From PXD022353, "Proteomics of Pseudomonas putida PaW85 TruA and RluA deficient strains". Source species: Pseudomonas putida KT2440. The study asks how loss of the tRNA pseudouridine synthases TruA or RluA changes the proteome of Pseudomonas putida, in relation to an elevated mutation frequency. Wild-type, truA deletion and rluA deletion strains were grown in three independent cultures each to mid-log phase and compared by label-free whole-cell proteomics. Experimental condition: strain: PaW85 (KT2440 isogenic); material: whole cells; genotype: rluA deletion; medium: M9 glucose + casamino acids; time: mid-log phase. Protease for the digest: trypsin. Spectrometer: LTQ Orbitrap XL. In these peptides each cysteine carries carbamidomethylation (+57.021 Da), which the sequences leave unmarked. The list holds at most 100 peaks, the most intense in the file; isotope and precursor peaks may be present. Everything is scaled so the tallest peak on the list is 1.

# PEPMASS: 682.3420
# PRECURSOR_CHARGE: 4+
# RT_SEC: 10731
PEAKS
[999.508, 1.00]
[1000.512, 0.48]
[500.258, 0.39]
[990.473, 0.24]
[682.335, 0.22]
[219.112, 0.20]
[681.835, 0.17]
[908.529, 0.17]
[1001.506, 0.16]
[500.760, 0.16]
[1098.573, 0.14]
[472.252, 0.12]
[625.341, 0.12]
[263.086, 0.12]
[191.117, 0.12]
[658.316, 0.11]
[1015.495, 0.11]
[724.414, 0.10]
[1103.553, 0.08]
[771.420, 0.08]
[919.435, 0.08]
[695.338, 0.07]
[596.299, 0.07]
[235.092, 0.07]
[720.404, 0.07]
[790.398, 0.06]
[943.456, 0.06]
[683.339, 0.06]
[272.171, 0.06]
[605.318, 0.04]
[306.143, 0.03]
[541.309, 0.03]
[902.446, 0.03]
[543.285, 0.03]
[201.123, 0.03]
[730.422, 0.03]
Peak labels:
541.309 y5
771.420 y7
902.446 y8
999.508 y9
500.258 y9^2
1098.573 y10
219.112 b2
306.143 b3
1015.495 b9
191.117 a2
201.123 int. VT
235.092 int. MM-CO
263.086 int. MM
596.299 int. PLEQQ
695.338 int. PMMVHV
500.760 y9^2 13C
1000.512 y9 13C
1001.506 y9 13C2
Call: FASPLEQQNPATSASVVPMMVHVTGK (90%)
PTMs: none; Error: -6.5 ppm; Share of listed intensity explained: 65%; Protein: Uncharacterized protein (PP_1246, Q88NG3); Residues: 487-512; Protein's organism: Pseudomonas putida; Neutral mass: 2725.339 Da; Stretches of unproven order: F1-A2, P4-N9, P10-V16, M20-V21, H22-K26